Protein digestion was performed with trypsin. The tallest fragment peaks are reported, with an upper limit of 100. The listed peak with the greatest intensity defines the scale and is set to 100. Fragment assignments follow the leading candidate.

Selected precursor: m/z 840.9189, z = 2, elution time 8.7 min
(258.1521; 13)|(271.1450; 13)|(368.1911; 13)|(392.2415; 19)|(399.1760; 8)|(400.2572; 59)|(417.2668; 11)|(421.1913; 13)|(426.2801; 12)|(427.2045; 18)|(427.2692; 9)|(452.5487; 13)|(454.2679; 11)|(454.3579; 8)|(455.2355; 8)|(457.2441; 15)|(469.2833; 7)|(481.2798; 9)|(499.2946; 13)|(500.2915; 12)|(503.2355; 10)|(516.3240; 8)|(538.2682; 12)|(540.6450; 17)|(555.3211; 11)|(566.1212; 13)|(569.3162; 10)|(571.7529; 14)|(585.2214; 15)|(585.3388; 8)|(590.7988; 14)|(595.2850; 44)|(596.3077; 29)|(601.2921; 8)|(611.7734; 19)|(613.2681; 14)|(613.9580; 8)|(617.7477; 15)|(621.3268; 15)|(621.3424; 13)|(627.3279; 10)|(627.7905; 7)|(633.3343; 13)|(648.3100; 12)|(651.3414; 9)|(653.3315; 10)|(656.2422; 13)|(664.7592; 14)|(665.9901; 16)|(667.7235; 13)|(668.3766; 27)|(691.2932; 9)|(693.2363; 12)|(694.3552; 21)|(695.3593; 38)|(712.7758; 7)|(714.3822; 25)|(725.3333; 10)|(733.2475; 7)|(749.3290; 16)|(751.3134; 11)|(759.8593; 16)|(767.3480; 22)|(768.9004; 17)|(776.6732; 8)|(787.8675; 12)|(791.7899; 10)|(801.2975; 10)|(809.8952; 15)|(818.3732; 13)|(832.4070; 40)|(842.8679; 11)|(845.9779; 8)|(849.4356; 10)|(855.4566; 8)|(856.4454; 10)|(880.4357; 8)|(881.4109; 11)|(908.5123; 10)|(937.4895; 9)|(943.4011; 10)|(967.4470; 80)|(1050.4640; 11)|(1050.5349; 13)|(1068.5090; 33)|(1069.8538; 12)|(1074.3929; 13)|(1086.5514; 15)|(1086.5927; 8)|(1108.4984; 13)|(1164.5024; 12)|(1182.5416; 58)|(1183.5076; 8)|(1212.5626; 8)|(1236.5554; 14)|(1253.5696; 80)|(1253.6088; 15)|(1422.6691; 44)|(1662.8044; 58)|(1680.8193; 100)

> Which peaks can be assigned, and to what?
538.2682 = y4, 595.2850 = y5, 694.3552 = y6, 880.4357 = y8, 967.4470 = y9, 1068.5090 = y10, 1182.5416 = y11, 1253.5696 = y12, 768.9004 = y15^2, 499.2946 = b6, 714.3822 = b8, 1086.5514 = b12, 1236.5554 = y12-17, 481.2798 = b6-18, 596.3077 = b7-17, 832.4070 = prec-17^2, 1680.8193 = prec

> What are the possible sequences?
SGIGIANTSADVGNYNK
Confidence: 0.99
Competing matches: none

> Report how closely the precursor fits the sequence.
Computed m/z 840.9130, giving +7.0 ppm error.

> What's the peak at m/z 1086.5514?
Peak at m/z 1086.5514, assigned b12: the first 12 residues (SGIGIANTSADV), charge 1+.

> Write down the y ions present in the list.
y4, y5, y6, y8, y9, y10, y11, y12 and y15.